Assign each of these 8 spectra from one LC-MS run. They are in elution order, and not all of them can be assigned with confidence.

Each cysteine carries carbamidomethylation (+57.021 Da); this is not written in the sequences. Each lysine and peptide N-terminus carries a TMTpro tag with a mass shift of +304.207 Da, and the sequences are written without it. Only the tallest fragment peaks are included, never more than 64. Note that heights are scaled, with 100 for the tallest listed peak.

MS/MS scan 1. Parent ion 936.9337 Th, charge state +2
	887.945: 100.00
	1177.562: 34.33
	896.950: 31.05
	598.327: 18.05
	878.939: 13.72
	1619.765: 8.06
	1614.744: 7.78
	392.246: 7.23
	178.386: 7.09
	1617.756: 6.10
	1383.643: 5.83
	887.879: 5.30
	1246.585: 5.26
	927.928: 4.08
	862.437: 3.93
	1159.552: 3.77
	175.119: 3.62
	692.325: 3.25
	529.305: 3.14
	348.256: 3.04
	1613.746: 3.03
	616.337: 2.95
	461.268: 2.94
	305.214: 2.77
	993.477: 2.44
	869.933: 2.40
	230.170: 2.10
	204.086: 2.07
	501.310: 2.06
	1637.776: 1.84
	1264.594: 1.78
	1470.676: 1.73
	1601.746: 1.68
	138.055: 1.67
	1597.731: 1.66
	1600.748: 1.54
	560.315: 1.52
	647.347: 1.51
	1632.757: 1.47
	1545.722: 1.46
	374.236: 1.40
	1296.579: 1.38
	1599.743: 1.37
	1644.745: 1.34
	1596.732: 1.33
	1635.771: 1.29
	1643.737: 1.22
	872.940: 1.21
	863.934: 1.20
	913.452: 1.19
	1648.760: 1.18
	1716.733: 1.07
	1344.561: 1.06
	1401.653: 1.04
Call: SHS(+79.97)PSMSQSGSQLR (prob. 0.95)
Matched intensity: 62%
Backbone bonds with an ion: 8 of 13
Order not shown by the fragments: P4-S5, S7-Q8, G10-L13
Fragment annotation:
887.95  precursor-H3PO4++
1177.56  y11+
598.33  b3-H3PO4+
392.25  b1+
1383.64  y13-H3PO4+
1246.59  y12-H3PO4+
927.93  precursor-H2O++
862.44  y8+
1159.55  y11-H2O+
175.12  y1+
692.33  y13-H3PO4++
529.31  b2+
305.21  whole tag
993.48  y9+
501.31  a2+
560.32  y5+
647.35  y6+
913.45  b6-H3PO4+
1344.56  y12+

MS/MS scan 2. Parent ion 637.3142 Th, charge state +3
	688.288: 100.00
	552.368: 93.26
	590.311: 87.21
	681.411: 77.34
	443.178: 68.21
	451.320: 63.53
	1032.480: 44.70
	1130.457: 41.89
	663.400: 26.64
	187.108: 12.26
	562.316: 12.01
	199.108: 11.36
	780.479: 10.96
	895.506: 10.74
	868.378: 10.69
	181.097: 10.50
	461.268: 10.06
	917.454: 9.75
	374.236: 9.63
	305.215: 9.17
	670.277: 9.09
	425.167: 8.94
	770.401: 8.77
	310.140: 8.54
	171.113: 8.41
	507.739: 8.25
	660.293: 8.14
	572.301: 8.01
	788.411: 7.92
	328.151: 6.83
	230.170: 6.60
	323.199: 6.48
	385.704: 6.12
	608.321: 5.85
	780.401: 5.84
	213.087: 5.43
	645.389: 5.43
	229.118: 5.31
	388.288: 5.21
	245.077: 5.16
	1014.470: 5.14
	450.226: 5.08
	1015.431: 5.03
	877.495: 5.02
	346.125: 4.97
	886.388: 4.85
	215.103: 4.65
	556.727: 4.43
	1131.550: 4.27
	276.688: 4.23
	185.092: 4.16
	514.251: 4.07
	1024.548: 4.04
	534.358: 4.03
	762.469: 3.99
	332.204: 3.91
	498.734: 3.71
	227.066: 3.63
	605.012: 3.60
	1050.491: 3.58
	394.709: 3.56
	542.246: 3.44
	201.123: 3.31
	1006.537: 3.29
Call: S(+79.97)SEPTEDVETK (prob. 0.90); SS(+79.97)EPTEDVETK (prob. 0.10)
Matched intensity: 85%
Backbone bonds with an ion: 7 of 10
Order not shown by the fragments: S1-E3, P4-T5
Fragment annotation (first sequence):
688.29  b3+
552.37  y2+
590.31  b3-H3PO4+
681.41  y3+
443.18  int(PTED)
451.32  y1+
1032.48  b7-H3PO4+
1130.46  b7+
663.40  y3-H2O+
187.11  int(DV-CO)
199.11  int(PT)
780.48  y4+
895.51  y5+
868.38  b5-H2O+
181.10  int(PT-H2O)
461.27  b2-H3PO4+
917.45  b6-H3PO4+
305.22  whole tag
670.28  b3-H2O+
310.14  int(EPT-H2O)
171.11  int(PT-CO)
660.29  a3+
788.41  b5-H3PO4+
328.15  int(EPT)
229.12  int(VE)
245.08  int(ED)
1015.43  b6+
877.50  y5-H2O+
346.13  int(TED)
886.39  b5+
215.10  int(DV)
1131.55  b8-H3PO4+
276.69  y2++
1024.55  y6+
534.36  y2-H2O+
762.47  y4-H2O+
332.20  y3-H2O++
227.07  int(ED-H2O)
542.25  int(PTEDV)
201.12  int(VE-CO)
1006.54  y6-H2O+

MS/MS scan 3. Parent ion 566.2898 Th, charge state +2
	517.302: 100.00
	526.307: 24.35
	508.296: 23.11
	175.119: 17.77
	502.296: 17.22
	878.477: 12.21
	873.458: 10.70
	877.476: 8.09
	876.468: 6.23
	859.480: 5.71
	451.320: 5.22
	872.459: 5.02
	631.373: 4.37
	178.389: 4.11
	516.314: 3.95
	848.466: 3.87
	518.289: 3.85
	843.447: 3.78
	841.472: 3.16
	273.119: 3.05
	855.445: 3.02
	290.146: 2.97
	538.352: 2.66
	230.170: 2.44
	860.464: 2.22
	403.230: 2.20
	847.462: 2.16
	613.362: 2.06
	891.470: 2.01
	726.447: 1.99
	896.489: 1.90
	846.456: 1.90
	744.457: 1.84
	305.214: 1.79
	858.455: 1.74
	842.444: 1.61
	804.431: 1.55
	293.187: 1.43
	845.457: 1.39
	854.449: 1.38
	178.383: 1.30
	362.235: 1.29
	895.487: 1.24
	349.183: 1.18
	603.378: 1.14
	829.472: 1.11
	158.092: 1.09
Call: GSS(+79.97)LLDR (prob. 0.60); GS(+79.97)SLLDR (prob. 0.30)
Fragment annotation (first sequence):
517.30  precursor-H3PO4++
175.12  y1+
859.48  b6-H3PO4+
631.37  b4-H3PO4+
516.31  y4+
518.29  b3-H3PO4+
273.12  y2-NH3+
290.15  y2+
403.23  y3+
744.46  b5-H3PO4+
305.21  whole tag
362.24  b1+
158.09  y1-NH3+

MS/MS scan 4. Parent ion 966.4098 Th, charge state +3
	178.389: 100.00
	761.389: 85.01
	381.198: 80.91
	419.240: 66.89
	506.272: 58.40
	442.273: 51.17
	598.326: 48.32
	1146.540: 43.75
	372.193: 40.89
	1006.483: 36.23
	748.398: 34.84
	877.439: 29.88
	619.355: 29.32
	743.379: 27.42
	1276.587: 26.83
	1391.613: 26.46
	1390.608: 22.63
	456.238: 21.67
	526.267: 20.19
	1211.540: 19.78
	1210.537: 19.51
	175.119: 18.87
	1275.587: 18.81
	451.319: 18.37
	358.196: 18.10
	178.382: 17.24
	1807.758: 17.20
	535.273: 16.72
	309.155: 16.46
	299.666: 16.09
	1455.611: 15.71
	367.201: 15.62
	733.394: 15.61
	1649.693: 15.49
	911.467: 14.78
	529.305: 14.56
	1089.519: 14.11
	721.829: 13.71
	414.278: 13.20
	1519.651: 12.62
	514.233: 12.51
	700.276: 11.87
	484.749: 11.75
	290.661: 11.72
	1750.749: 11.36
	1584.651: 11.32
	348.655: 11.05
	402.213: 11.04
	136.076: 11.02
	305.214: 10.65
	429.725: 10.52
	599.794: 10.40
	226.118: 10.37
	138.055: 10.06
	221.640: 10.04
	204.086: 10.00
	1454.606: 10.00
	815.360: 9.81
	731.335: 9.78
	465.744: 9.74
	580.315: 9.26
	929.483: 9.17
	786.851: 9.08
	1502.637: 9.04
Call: HSS(+79.97)YPAGTEEDEGM(+15.99)EEELSPFR (prob. 0.95)
Matched intensity: 63%
Backbone bonds with an ion: 13 of 21
Order not shown by the fragments: Y4-A6, G7-E10, D11-E12, G13-M14, P20-F21
Fragment annotation:
761.39  b4-H3PO4+
381.20  b4-H3PO4++
419.24  y3+
506.27  y4+
442.27  b1+
598.33  b3-H3PO4+
1146.54  y10-CH4SO+
1006.48  y8+
748.40  y6+
877.44  y7+
619.36  y5+
1276.59  y11-CH4SO+ 13C
1391.61  y12-CH4SO+ 13C
1390.61  y12-CH4SO+
1211.54  y10+ 13C
1210.54  y10+
175.12  y1+
1275.59  y11-CH4SO+
299.67  b3-H3PO4++
1455.61  y12+ 13C
529.31  b2+
1089.52  y9-CH4SO+
414.28  a1+
1519.65  y13-CH4SO+
514.23  b6++
348.66  b3++
402.21  y3-NH3+
136.08  imm Y
305.21  whole tag
429.73  b5-H3PO4++
226.12  int(PAG)
221.64  b1++
1454.61  y12+
929.48  b6-H3PO4+

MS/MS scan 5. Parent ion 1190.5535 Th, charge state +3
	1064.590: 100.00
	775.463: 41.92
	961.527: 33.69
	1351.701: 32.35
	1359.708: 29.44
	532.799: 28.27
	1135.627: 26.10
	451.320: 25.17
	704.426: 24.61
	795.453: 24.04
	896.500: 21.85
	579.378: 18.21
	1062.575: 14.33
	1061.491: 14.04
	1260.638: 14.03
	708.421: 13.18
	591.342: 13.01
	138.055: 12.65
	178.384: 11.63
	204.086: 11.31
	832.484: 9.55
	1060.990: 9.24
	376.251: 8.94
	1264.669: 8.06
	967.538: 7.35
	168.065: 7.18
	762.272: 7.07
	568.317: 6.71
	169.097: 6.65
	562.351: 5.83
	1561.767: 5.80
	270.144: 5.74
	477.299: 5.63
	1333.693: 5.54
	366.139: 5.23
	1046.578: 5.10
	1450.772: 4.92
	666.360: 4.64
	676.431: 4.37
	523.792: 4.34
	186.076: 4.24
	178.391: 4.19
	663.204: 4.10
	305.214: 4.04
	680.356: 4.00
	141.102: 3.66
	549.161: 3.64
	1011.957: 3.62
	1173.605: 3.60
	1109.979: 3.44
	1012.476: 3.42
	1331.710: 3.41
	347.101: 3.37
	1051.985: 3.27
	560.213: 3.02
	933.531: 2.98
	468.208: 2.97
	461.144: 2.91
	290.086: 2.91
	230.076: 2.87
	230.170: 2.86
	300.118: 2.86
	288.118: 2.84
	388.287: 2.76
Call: ATNLAGETES(+79.97)VSDCADNVSEAPATSEQK (prob. 0.95)
Matched intensity: 81%
Backbone bonds with an ion: 19 of 27
Order not shown by the fragments: E9-N17
Fragment annotation:
1064.59  y7+
775.46  b5+
961.53  b7+
1351.70  y10+
1359.71  b11-H3PO4+
532.80  y7++
1135.63  y8+
451.32  y1+
704.43  b4+
795.45  y4+
896.50  y5+
579.38  y2+
1062.58  b8+
1260.64  b10-H3PO4+
708.42  y3+
591.34  b3+
832.48  b6+
376.25  b1+
1264.67  y9+
967.54  y6+
568.32  y8++
169.10  int(AP)
562.35  y2-NH3+
1561.77  b13-H3PO4+
270.14  int(PAT)
477.30  b2+
1333.69  y10-H2O+
1046.58  y7-H2O+
1450.77  y11+
676.43  a4+
523.79  y7-H2O++
305.21  whole tag
141.10  int(AP-CO)
1173.61  b9-H2O+
347.10  int(DCA)
933.53  a7+
461.14  int(CADN)
230.08  int(DN)
288.12  int(GET)

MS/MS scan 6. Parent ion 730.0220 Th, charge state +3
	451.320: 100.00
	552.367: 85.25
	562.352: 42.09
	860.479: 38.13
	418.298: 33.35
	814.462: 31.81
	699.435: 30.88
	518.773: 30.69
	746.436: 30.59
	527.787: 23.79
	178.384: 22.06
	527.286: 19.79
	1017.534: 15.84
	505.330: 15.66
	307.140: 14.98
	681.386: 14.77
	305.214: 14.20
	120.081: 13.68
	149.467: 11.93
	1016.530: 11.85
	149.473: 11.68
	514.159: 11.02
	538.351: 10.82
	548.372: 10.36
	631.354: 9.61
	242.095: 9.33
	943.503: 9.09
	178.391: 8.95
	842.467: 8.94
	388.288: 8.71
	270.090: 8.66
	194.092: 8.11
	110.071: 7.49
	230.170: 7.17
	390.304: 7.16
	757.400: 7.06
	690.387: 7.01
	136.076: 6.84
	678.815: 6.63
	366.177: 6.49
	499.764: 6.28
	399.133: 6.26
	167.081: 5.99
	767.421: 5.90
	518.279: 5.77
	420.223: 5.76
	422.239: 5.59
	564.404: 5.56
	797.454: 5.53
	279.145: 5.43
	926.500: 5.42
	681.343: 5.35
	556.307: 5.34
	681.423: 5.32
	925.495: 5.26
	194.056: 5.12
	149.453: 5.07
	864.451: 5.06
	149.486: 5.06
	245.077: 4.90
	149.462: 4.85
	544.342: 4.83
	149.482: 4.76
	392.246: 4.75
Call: LSGPSNSS(+79.97)MEDFTK (prob. 0.70); LSGPSNS(+79.97)SMEDFTK (prob. 0.25)
Fragment annotation (first sequence):
451.32  y1+
552.37  y2+
562.35  b3+
860.48  b6+
418.30  b1+
814.46  y4+
699.44  y3+
746.44  b5+
505.33  b2+
305.21  whole tag
120.08  imm F
1016.53  b8-H3PO4+
943.50  y5+
842.47  b6-H2O+
390.30  a1+
926.50  y5-H2O+ 13C
681.42  y3-H2O+
925.50  y5-H2O+
245.08  int(ED)
544.34  b3-H2O+

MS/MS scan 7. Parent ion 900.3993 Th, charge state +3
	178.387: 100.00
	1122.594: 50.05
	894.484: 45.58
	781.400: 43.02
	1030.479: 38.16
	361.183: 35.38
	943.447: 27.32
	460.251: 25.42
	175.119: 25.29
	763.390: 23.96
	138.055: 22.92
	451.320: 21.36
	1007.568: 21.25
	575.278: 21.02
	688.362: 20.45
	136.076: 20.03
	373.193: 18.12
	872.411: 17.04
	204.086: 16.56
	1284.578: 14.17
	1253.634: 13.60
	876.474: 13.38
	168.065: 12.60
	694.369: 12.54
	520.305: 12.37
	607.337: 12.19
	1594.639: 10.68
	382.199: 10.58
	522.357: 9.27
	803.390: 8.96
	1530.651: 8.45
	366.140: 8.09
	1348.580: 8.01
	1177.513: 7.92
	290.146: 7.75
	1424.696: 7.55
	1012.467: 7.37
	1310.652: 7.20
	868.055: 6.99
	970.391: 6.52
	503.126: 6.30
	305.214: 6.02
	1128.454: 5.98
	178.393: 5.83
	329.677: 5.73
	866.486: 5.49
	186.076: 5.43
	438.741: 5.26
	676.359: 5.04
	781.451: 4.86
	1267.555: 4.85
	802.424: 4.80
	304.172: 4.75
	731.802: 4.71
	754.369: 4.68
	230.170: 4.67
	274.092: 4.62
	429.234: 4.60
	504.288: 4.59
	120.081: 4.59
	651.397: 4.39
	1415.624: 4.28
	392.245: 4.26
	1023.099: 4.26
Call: SQSSSLLDMGNM(+15.99)SAS(+79.97)DLDVADR (prob. 0.99)
Matched intensity: 60%
Backbone bonds with an ion: 20 of 21
Order not shown by the fragments: S13-A14
Fragment annotation:
1122.59  b8+
894.48  b6+
781.40  b5+
1030.48  y10-H3PO4+
361.18  y3+
943.45  y9-H3PO4+
460.25  y4+
175.12  y1+
763.39  b5-H2O+
1007.57  b7+
575.28  y5+
688.36  y6+
872.41  y8-H3PO4+
1253.63  b9+
876.47  b6-H2O+
694.37  b4+
520.31  b2+
607.34  b3+
1594.64  y15-H3PO4+
803.39  y7+
1348.58  y13-H3PO4+
1177.51  y11-H3PO4+
290.15  y2+
1424.70  b11+
1310.65  b10+
970.39  y8+
305.21  whole tag
1128.45  y10+
866.49  a6+
676.36  b4-H2O+
429.23  int(SLLD)
392.25  b1+

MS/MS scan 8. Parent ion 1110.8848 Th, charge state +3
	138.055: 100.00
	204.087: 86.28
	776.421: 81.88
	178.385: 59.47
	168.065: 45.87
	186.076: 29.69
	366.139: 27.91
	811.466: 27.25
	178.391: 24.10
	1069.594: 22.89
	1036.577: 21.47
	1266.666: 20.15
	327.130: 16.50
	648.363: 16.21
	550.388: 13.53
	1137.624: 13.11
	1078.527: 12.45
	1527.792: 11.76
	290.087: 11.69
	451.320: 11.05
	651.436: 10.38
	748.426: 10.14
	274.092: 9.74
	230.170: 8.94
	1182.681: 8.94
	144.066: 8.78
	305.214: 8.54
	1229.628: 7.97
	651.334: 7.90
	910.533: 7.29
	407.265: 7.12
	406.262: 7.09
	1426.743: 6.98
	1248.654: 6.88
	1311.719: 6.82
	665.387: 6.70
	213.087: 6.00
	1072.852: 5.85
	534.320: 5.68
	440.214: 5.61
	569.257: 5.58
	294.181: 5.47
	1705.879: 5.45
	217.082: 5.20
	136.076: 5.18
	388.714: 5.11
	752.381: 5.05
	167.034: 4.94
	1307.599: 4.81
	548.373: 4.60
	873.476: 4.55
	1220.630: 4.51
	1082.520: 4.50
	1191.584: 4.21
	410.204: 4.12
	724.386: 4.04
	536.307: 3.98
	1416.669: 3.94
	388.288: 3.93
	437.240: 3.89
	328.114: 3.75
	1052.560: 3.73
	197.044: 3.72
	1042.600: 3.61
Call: TQNQPPVLEDTPDNIETGS(+79.97)VCTKV (prob. 0.95)
Matched intensity: 40%
Backbone bonds with an ion: 14 of 23
Order not shown by the fragments: P6-V7, P12-S19, K23-V24
Fragment annotation:
776.42  b4+
811.47  y4+
1069.59  b7+
1036.58  y7-H3PO4+
1266.67  y9-H3PO4+
327.13  int(PDN)
648.36  b3+
550.39  y2+
1137.62  y8-H3PO4+
1527.79  b11+
651.44  y3+
748.43  a4+
1182.68  b8+
305.21  whole tag
651.33  int(PPVLED)
910.53  y5+
407.27  int(PPVL)
406.26  b1+
1426.74  b10+
1311.72  b9+
534.32  b2+
440.21  int(PDNI)
569.26  int(PDNIE)
294.18  int(PPV)
1705.88  y13-H3PO4+
873.48  b5+
536.31  int(PPVLE)
1052.56  b7-NH3+

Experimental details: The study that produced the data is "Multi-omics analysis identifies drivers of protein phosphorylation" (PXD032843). Sample from Mus musculus. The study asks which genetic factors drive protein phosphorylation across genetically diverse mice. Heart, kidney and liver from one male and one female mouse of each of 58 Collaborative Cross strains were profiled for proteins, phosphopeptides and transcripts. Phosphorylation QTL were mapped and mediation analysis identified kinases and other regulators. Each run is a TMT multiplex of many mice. Urea lysis, reduction/alkylation, Lys-C/trypsin digestion, TMT16plex (heart, kidney) or TMT11plex (liver) labelling with pooled reference channel, Fe-NTA phosphopeptide enrichment; nanoLC on Orbitrap Eclipse/Lumos, SPS-MS3, FAIMS. Recorded for this sample: strain: Collaborative Cross strains (mixed in multiplex); material: kidney; treatment: fasted 6 hours; extract: Fe-NTA phosphopeptide enrichment; multiplexed samples: male and female mice of 58 Collaborative Cross strains plus pooled reference. Protein cleavage by trypsin. The peptide ions were fragmented by HCD.